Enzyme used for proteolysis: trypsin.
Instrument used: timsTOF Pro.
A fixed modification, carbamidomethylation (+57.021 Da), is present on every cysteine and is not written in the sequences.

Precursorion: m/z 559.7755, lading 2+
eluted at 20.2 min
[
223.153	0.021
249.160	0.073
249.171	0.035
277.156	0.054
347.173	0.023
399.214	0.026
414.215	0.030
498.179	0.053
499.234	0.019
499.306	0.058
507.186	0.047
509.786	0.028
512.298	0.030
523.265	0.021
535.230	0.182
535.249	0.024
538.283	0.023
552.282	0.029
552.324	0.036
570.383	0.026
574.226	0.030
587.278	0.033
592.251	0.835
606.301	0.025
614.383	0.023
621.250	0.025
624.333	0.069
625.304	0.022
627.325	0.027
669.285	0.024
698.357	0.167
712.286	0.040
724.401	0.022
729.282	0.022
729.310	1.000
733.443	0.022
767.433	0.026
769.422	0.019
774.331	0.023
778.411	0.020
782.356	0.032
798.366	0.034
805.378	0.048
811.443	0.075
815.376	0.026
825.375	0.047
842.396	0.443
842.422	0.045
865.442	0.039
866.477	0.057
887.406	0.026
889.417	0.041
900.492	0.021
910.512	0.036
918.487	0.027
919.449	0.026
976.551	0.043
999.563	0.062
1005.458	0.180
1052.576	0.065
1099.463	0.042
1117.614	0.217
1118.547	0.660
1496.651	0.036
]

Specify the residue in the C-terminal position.
R, arginine.

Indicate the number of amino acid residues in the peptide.
A total of 10 residues.

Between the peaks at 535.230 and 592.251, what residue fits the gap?
Subtraction gives 57.021, which matches the residue mass of glycine (G) (57.021).

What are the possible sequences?
LYLHGGMDGR
Confidence: 99%

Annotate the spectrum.
535.230	y5
592.251	y6
729.310	y7
842.396	y8
1005.458	y9
277.156	b2
887.406	b8
712.286	y7-NH3
825.375	y8-NH3
249.160	a2
1118.547	precursor
414.215	internal YLH